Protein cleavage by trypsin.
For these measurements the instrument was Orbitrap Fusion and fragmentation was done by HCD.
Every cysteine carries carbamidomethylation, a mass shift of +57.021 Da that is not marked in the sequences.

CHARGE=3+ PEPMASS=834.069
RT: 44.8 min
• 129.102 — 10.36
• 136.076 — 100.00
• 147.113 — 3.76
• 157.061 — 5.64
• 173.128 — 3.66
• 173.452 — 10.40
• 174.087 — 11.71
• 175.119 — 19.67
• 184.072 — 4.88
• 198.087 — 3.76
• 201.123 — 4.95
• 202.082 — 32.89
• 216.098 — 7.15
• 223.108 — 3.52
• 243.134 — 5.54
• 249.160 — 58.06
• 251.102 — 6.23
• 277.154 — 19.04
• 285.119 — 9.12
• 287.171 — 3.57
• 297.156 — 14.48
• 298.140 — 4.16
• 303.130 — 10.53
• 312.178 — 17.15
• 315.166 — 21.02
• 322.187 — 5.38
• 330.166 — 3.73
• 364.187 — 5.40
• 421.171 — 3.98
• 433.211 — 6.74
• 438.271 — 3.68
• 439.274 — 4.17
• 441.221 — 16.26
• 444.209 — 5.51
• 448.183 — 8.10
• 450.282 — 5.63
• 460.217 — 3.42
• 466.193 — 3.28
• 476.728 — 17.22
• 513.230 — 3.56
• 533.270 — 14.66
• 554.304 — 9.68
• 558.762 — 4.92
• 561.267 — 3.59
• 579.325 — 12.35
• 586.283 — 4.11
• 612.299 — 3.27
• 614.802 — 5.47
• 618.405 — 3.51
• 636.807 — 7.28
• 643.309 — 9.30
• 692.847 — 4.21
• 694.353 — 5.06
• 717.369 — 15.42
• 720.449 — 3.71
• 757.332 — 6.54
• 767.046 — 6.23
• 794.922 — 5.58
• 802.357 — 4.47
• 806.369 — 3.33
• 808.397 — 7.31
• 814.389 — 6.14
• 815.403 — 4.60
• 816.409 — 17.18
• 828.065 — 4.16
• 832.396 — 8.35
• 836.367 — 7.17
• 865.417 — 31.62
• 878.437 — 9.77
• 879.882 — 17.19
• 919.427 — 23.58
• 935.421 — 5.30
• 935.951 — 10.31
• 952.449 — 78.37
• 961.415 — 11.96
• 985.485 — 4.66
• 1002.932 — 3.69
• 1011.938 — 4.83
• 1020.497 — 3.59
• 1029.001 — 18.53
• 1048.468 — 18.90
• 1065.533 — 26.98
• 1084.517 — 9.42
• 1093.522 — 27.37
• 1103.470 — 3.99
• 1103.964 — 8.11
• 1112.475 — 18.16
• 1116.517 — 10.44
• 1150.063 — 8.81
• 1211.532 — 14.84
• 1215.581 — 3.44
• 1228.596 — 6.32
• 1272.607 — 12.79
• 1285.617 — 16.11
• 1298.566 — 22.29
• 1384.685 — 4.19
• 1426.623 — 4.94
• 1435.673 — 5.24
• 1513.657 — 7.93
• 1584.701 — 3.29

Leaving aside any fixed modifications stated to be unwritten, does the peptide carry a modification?
Modifications to report: none.

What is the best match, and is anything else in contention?
#1 NSIESVDKGADVGYLSGNDEKFR	near certain

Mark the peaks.
* 136.076 = imm(Y)
* 173.128 = internal SI-CO
* 174.087 = a2
* 175.119 = y1
* 184.072 = b2-H2O
* 201.123 = internal SI
* 202.082 = b2
* 243.134 = internal IE
* 287.171 = a3
* 297.156 = b3-H2O
* 298.140 = b3-NH3
* 315.166 = b3
* 322.187 = y2
* 330.166 = internal SIE
* 433.211 = y7^2
* 444.209 = b4
* 450.282 = y3
* 476.728 = y8^2
* 513.230 = b5-H2O
* 533.270 = y9^2
* 558.762 = b11^2
* 579.325 = y4
* 612.299 = b6-H2O
* 614.802 = y10^2
* 636.807 = b13^2
* 643.309 = y11^2
* 692.847 = y12^2
* 694.353 = y5
* 767.046 = y21^3
* 808.397 = y6
* 814.389 = y15^2
* 828.065 = parent-H2O^3
* 865.417 = y7
* 878.437 = y16^2
* 935.421 = y8-NH3
* 935.951 = y17^2
* 952.449 = y8
* 985.485 = y18^2
* 1020.497 = y19-NH3^2
* 1029.001 = y19^2
* 1065.533 = y9
* 1084.517 = y20-H2O^2
* 1093.522 = y20^2
* 1116.517 = b11
* 1150.063 = y21^2
* 1215.581 = b12
* 1228.596 = y10
* 1272.607 = b13
* 1285.617 = y11
* 1384.685 = y12
* 1435.673 = b14
Looks chimeric with: LYSNTYSSASQSYESDYIEHR [z=3] - b2 277.154, y2 312.178, b3 364.187, y3 441.221, y4 554.304, y5 717.369, y6 832.396, y7 919.427, y8 1048.468, y9 1211.532, y10 1298.566, y11 1426.623, y12 1513.657, y13 1584.701